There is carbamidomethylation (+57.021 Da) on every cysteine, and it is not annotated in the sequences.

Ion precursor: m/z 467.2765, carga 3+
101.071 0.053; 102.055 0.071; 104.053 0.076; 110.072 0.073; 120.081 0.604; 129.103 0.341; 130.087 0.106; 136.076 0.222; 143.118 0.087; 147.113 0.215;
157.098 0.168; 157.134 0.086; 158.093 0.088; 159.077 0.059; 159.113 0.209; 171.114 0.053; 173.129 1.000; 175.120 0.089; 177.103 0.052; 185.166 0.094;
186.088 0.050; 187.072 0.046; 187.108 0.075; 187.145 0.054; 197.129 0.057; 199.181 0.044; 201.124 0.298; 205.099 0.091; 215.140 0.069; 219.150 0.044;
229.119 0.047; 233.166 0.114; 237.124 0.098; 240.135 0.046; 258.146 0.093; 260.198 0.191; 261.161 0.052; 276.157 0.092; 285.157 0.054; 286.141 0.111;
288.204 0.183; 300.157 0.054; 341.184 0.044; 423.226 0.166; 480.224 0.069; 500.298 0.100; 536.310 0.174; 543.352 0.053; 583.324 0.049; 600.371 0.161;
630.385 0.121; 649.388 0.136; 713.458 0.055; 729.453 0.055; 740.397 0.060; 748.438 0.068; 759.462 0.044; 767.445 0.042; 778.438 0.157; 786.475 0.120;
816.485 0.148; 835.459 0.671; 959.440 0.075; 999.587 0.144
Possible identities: {"SLTVSAQLPKDLK": 0.99}
Modifications: none
Elemental formula: C62H110N16O20
Calculated mass: 1398.8082 Da
Intensity explained: 34%
Backbone bonds with an ion: 6 of 12
Measured neutral mass: 1398.808 Da
Order not fixed by the main ion series: S1-L2, T3-V4, S5-Q7, P9-D11
Ion assignments:
m/z 147.113: y1+
m/z 260.198: y2+
m/z 600.371: y5+
m/z 713.458: y6+
m/z 999.587: y9+
m/z 500.298: y9++
m/z 201.124: b2+
m/z 129.103: y1-H2O+
m/z 130.087: y1-NH3+
m/z 173.129: a2+
m/z 240.135: int VSA-H2O
m/z 258.146: int VSA
m/z 341.184: int PKD
m/z 101.071: imm Q
Likely co-fragmented peptide: VGEILFEK, 2+, precursor 467.77. Ions: b2+ 157.098, y2+ 276.157, b3+ 286.141, y3+ 423.226, y4+ 536.310, y6+ 778.438, y7+ 835.459

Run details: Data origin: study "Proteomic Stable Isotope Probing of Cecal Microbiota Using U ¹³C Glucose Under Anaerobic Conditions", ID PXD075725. Experimental condition: organism: mouse cecal microbiota; treatment: 100% U-13C glucose labelling; medium: deoxygenated M9 medium with 0.3 g/L sodium thioglycolate; setting: anaerobic incubation. Peptides were produced with trypsin as the protease. Acquisition details: instrument Orbitrap Fusion Lumos, fragmentation HCD.